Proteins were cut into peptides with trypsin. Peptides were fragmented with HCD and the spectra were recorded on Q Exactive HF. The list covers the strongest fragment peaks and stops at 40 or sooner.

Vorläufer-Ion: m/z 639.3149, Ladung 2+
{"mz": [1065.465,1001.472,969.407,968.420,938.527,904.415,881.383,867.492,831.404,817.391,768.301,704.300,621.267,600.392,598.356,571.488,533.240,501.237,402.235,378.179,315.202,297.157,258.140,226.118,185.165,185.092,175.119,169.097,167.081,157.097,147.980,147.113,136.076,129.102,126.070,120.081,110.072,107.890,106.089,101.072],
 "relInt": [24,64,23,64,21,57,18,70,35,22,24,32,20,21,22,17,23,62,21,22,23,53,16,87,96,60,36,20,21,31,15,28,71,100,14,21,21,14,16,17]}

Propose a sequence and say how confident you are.
VLPSIM(+15.99)NEC(+57.02)AK
Assignment confidence: 99%
Next best: none

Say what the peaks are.
m/z 129.102: y1-H2O+
m/z 147.113: y1+
m/z 185.165: a2+
m/z 378.179: y3+
m/z 501.237: y9-CH4SO++
m/z 533.240: y9++
m/z 621.267: y5+
m/z 704.300: y6-CH4SO+
m/z 768.301: y6+
m/z 817.391: y7-CH4SO+
m/z 881.383: y7+
m/z 904.415: y8-CH4SO+
m/z 968.420: y8+
m/z 1001.472: y9-CH4SO+
m/z 1065.465: y9+

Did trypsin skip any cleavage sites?
None.

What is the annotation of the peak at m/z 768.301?
m/z 768.301 is y6+: the last 6 residues (MNECAK), charge 1+.

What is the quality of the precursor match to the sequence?
Error in ppm: -0.2 (calculated m/z 639.3150).